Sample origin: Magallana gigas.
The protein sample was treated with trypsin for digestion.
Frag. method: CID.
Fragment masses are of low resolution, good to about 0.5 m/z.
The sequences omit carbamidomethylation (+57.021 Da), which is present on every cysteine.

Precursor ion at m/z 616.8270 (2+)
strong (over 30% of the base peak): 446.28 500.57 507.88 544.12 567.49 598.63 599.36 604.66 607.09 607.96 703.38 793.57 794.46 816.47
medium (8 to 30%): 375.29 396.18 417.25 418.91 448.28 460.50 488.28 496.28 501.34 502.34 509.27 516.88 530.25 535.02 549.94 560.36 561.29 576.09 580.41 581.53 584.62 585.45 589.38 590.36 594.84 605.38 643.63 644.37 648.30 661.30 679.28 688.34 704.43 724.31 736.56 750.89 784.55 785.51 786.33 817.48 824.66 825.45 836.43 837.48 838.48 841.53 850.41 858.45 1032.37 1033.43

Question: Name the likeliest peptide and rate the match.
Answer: LSSEINTIAER (almost certain, 99%)

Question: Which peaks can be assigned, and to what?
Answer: 375.29: y3; 417.25: b4; 488.28: y4; 516.88: y9(2+); 530.25: b5; 560.36: y10(2+); 589.38: y5; 607.96: p-H2O(2+); 644.37: b6; 703.38: y6; 704.43: y6 M+1; 816.47: y7; 817.48: y7 M+1; 858.45: b8

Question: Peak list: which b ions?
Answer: b4, b5, b6 and b8.

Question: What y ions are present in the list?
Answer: y3, y4, y5, y6, y7, y9 and y10.

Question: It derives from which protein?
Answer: SH3 domain-containing protein (A0A8W8NG42), residues 807 to 817.